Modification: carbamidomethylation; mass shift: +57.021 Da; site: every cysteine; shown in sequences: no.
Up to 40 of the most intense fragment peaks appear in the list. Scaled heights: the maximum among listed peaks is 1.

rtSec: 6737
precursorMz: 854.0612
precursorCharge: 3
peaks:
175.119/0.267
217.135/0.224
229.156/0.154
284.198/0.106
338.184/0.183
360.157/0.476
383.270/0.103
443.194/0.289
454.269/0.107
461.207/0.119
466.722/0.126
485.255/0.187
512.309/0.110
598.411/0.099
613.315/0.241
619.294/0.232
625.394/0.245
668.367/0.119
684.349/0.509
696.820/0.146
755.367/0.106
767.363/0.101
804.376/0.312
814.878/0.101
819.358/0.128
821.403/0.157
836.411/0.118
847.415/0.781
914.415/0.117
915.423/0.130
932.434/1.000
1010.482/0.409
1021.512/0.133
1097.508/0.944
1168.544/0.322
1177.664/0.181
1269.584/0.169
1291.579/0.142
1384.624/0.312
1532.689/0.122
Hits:
1. (carb)-LPSFMGQQPFDTASYYAQFYR (confidence 50%)
2. anything else (confidence 50%)
Annotated peaks: 175.119: y_1, 338.184: y_2, 360.157: int. PFD, 461.207: int. PFDT, 485.255: y_3, 613.315: y_4, 619.294: b_5, 684.349: y_5, 804.376: b_7, 814.878: y_13(2+), 847.415: y_6, 914.415: b_8-H2O, 915.423: b_8-H2O isotope, 932.434: b_8, 1010.482: y_7, 1097.508: y_8, 1168.544: y_9, 1269.584: y_10, 1291.579: b_11, 1384.624: y_11, 1532.689: b_14-H2O

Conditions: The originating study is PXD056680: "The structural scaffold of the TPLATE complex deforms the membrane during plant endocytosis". The biological source of the sample is Arabidopsis thaliana. Proteins were cut into peptides with trypsin.